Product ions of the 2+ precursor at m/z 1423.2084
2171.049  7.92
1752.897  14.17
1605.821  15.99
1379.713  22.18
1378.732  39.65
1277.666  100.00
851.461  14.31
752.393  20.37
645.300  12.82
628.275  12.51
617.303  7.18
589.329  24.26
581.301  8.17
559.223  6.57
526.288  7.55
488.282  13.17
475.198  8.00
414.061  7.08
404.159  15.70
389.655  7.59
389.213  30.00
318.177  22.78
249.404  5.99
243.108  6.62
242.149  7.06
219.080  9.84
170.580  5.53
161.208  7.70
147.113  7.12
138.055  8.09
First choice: AM[Oxidation]ANAGISVDFFNITPSEIVYTVAGNK (confidence 0.99)
Monoisotopic mass: 2844.4004 Da | Precursor error: +0.7 ppm | Intensity explained: 83% | Backbone bonds with an ion: 15 of 26 | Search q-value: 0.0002 | Residues whose order the peaks leave open: A1-M2, A3-N4, G6-I7, S8-F11, N13-I14, P16-I19, G25-N26
Identified fragments:
2171.049  7.92 = n/a
1752.897  14.17 = y16
1605.821  15.99 = y15
1379.713  22.18 = n/a
1378.732  39.65 = y13
1277.666  100.00 = y12
851.461  14.31 = y8
752.393  20.37 = y7
645.300  12.82 = b7
628.275  12.51 = b7-NH3
617.303  7.18 = a7
589.329  24.26 = y6
581.301  8.17 = b7-CH4SO
559.223  6.57 = n/a
526.288  7.55 = internal PSEIV
488.282  13.17 = y5
475.198  8.00 = b5
414.061  7.08 = n/a
404.159  15.70 = b4
389.655  7.59 = n/a
389.213  30.00 = y4
318.177  22.78 = y3
249.404  5.99 = n/a
243.108  6.62 = internal NAG
242.149  7.06 = internal AGI
219.080  9.84 = b2
170.580  5.53 = n/a
161.208  7.70 = n/a
147.113  7.12 = y1
138.055  8.09 = n/a

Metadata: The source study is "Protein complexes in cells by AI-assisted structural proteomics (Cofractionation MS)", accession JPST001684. The origin of the sample is Bacillus subtilis subsp. subtilis str. 168. Sample conditions: strain: 168. Digestion of the proteins employed trypsin. Data were collected on Q Exactive.